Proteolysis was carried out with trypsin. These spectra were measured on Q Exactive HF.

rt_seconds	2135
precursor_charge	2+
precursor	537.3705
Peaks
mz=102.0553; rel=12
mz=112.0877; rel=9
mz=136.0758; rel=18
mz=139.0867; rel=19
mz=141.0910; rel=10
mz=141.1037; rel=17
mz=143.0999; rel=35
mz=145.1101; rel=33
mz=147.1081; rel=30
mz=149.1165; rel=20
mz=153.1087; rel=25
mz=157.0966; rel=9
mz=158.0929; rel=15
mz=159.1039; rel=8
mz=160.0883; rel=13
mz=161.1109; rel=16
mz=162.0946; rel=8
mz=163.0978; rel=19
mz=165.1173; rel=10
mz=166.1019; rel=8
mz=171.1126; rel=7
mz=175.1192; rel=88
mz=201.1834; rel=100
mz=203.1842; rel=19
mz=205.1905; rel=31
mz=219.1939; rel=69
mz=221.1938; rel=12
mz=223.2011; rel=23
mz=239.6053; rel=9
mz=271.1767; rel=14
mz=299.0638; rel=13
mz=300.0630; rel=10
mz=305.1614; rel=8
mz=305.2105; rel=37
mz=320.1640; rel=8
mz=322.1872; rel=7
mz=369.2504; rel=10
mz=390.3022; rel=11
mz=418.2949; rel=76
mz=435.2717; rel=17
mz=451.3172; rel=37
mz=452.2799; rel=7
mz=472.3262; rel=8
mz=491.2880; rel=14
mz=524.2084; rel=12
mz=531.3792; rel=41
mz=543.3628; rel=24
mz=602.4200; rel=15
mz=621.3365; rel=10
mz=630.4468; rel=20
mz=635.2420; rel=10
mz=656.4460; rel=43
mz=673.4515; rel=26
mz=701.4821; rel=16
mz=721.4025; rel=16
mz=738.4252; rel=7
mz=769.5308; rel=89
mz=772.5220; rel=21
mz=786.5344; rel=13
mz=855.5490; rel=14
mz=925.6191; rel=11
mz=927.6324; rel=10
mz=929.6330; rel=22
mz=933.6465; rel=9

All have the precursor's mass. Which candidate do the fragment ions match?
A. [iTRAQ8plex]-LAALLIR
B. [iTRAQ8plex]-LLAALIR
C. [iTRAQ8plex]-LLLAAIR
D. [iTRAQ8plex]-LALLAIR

The answer is B.

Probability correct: 98%
Annotated peaks:
175.1192 y1
472.3262 y4
543.3628 y5
656.4460 y6
418.2949 b1
531.3792 b2
602.4200 b3
673.4515 b4
786.5344 b5
158.0929 y1-NH3
271.1767 y2-NH3
390.3022 a1
369.2504 internal-LAAL
112.0877 Imm-R-NH3
305.2105 whole tag